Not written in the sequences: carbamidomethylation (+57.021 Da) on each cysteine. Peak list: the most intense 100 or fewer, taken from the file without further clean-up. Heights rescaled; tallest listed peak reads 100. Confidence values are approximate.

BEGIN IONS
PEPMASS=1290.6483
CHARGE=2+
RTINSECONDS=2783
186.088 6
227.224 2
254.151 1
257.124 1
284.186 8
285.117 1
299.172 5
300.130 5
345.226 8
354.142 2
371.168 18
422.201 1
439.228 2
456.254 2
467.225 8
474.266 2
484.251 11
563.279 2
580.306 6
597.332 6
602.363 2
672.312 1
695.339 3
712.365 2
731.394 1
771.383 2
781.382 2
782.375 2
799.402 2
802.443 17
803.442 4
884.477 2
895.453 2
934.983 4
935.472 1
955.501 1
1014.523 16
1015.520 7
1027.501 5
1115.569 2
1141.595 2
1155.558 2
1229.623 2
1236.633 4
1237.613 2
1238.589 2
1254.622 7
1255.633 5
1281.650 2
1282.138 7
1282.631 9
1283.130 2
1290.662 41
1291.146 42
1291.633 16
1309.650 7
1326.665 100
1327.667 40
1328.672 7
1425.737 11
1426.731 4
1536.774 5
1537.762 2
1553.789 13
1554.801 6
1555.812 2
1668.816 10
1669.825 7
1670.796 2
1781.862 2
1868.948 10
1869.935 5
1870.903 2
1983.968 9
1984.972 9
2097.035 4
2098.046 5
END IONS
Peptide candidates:
* NANALLDSLDQVPNTPDAEKEGLR | confident, 99%
Mods: none; Molecular formula: C108H178N32O41; Share of listed intensity explained: 76%; Protein: Lipoprotein (MXAN_4747, Q1D364); Residues: 119-142; Stretches of unproven order: N1-A2, P16-D17, G22-R24
Assignments: 186.088 b2+ | 257.124 ANA internal | 299.172 NAL internal | 300.130 b3+ | 345.226 y3+ | 354.142 b4-NH3+ | 371.168 b4+ | 439.228 QVPN internal | 456.254 y4-H2O+ | 467.225 b5-NH3+ | 474.266 y4+ | 484.251 b5+ | 580.306 b6-NH3+ | 597.332 b6+ | 602.363 y5+ | 695.339 b7-NH3+ | 712.365 b7+ | 731.394 y6+ | 781.382 b8-H2O+ | 782.375 b8-NH3+ | 799.402 b8+ | 802.443 y7+ | 803.442 y7+ M+1 | 895.453 b9-NH3+ | 934.983 y17++ | 1014.523 y9+ | 1015.520 y9+ M+1 | 1027.501 b10+ | 1115.569 y10+ | 1155.558 b11+ | 1229.623 y11+ | 1236.633 b12-H2O+ | 1237.613 b12-NH3+ | 1254.622 b12+ | 1255.633 b12+ M+1 | 1281.650 precursor-H2O++ | 1282.138 precursor-NH3++ | 1282.631 precursor-NH3++ M+1 | 1283.130 precursor-NH3++ M+2 | 1309.650 y12-NH3+ | 1326.665 y12+ | 1327.667 y12+ M+1 | 1328.672 y12+ M+2 | 1425.737 y13+ | 1426.731 y13+ M+1 | 1536.774 y14-NH3+ | 1553.789 y14+ | 1554.801 y14+ M+1 | 1555.812 y14+ M+2 | 1668.816 y15+ | 1669.825 y15+ M+1 | 1868.948 y17+ | 1983.968 y18+ | 1984.972 y18+ M+1 | 2097.035 y19+ | 2098.046 y19+ M+1

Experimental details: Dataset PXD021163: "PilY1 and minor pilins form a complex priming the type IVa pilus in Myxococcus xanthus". Derived from Myxococcus xanthus DK 1622. Conditions of this sample: strain: DK1622 derivative. Proteolytic enzyme: trypsin. Acquisition was done on Q Exactive.